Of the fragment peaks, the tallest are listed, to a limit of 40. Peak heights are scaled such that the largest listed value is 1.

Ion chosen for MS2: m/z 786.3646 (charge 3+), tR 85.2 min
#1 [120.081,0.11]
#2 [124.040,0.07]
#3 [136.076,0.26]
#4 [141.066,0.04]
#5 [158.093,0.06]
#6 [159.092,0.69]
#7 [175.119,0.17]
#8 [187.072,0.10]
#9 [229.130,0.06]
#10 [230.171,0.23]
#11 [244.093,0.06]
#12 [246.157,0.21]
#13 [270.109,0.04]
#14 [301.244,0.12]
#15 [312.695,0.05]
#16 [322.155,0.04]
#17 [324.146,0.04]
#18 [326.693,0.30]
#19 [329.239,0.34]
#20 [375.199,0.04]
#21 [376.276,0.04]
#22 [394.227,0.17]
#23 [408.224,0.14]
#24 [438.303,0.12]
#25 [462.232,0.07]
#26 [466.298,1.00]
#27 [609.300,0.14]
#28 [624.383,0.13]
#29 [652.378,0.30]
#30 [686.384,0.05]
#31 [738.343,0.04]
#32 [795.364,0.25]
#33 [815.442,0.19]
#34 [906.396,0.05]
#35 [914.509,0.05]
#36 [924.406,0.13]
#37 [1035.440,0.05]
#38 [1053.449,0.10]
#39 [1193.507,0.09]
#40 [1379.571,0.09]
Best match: [TMT6plex]-VHWYVGEGM[Oxidation]EEGEFSEAR
Confidence: secure, 99%
Mass error: +3.7 ppm
Peptide ends: one end was not made by the enzyme
Order not shown by the fragments: G6-M9
Ions assigned:
- 120.081: imm F
- 136.076: imm Y
- 158.093: y1-NH3+
- 159.092: imm W
- 175.119: y1+
- 187.072: internal GE
- 229.130: y2-NH3+
- 230.171: cleaved tag
- 244.093: internal GEG
- 246.157: y2+
- 301.244: a1+
- 324.146: internal HW
- 326.693: b3++
- 329.239: b1+
- 375.199: y3+
- 408.224: b4++
- 438.303: a2+
- 462.232: y4+
- 466.298: b2+
- 609.300: y5+
- 624.383: a3+
- 652.378: b3+
- 738.343: y6+
- 795.364: y7+
- 815.442: b4+
- 906.396: y8-H2O+
- 914.509: b5+
- 924.406: y8+
- 1035.440: y9-H2O+
- 1053.449: y9+
- 1193.507: y11-CH4SO+
- 1379.571: y13-CH4SO+

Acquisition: This one is from Mus musculus. The sample: material: spinal cord, Triton X-100 insoluble fraction; extract: 0.5% Triton X-100 insoluble fraction. The digest was prepared with trypsin. Mass spectrometer: Orbitrap Fusion Lumos.